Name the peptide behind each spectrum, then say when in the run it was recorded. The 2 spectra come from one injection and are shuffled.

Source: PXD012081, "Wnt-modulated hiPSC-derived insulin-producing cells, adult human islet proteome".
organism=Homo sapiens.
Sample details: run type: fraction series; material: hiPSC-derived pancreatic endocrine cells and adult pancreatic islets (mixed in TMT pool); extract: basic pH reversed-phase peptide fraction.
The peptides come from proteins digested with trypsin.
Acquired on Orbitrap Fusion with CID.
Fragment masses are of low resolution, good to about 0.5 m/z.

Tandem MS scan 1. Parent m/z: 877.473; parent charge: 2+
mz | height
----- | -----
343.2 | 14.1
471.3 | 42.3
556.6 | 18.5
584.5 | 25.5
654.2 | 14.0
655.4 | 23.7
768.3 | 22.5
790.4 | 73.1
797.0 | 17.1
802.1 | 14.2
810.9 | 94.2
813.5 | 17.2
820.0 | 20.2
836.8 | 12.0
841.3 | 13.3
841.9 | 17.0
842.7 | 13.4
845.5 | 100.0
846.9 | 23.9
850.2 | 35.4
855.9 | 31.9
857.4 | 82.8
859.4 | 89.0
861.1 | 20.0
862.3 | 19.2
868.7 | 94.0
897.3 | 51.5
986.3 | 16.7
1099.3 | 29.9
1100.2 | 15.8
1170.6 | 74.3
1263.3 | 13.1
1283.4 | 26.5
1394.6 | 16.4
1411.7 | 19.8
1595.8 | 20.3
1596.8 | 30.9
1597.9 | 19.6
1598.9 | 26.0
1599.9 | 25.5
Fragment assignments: b1 (343.2) | b2 (471.3) | b3 (584.5) | y3 (654.2) | b4 (655.4) | y4 (768.3) | b10 2+ (810.9) | b6 (857.4) | p-H2O 2+ (868.7) | y5 (897.3) | b7 (986.3) | y7 (1099.3) | y7 13C (1100.2) | y8 (1170.6) | b9 (1263.3) | y9 (1283.4) | y10-NH3 (1394.6) | y10 (1411.7)
Ranking:
- (+229.16)-LQIASDENYK(+229.16)D 0.99
Elution time: 57.8 minutes

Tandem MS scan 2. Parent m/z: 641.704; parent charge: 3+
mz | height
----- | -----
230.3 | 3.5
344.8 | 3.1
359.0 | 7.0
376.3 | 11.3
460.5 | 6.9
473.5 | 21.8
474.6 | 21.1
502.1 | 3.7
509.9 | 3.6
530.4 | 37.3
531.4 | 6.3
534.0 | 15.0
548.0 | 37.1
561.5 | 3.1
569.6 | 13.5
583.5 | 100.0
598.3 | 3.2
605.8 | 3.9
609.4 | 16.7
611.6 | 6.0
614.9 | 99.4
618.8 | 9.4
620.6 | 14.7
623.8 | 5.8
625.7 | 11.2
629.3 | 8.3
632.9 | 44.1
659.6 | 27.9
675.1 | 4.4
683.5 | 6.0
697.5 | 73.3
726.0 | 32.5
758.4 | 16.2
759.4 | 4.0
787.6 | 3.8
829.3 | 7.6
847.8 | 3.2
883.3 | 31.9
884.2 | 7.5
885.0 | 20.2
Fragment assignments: b2 2+ (359.0) | y1 (376.3) | y2 (473.5) | y3 (530.4) | y3 13C (531.4) | b5 2+ (548.0) | b6 2+ (583.5) | b7 2+ (632.9) | y4 (659.6) | b8 2+ (697.5) | b9 2+ (726.0) | y5 (758.4) | y5 13C (759.4) | b3 (787.6)
Ranking:
- (+229.16)-K(+229.16)EAC(+57.02)FAVEGPK(+229.16) 0.99
Elution time: 48.1 minutes